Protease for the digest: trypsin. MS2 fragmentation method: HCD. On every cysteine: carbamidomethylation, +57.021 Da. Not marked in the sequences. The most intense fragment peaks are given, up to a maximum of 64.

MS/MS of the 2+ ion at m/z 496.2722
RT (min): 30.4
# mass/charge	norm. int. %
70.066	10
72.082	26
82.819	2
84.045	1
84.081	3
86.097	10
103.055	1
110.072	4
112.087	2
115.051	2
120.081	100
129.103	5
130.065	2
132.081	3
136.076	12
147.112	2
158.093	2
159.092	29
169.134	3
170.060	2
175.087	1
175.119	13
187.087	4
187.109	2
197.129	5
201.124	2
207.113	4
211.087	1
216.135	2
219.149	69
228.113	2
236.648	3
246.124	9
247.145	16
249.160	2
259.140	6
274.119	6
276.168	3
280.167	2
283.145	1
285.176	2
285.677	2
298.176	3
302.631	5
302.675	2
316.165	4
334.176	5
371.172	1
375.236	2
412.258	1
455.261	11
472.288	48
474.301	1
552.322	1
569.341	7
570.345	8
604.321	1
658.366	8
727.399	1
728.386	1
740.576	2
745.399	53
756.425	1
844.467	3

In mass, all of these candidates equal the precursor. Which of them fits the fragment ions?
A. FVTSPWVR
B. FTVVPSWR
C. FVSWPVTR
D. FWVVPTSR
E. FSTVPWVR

Selected: C, FVSWPVTR. b and y ions matched in the spectrum: 4 for A, 2 for B, 10 for C, 3 for D and 2 for E.

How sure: almost certain
Fragment ions: 175.119 (y1+) | 276.168 (y2+) | 375.236 (y3+) | 472.288 (y4+) | 236.648 (y4++) | 658.366 (y5+) | 745.399 (y6+) | 844.467 (y7+) | 247.145 (b2+) | 334.176 (b3+) | 158.093 (y1-NH3+) | 259.140 (y2-NH3+) | 455.261 (y4-NH3+) | 316.165 (b3-H2O+) | 219.149 (a2+) | 169.134 (internal-PV-CO) | 187.109 (internal-VS) | 197.129 (internal-PV) | 201.124 (internal-VT) | 246.124 (internal-SW-CO) | 274.119 (internal-SW) | 280.167 (internal-PVT-H2O) | 298.176 (internal-PVT) | 371.172 (internal-SWP) | 70.066 (imm. P) | 72.082 (imm. V) | 112.087 (imm. R-NH3) | 120.081 (imm. F) | 159.092 (imm. W)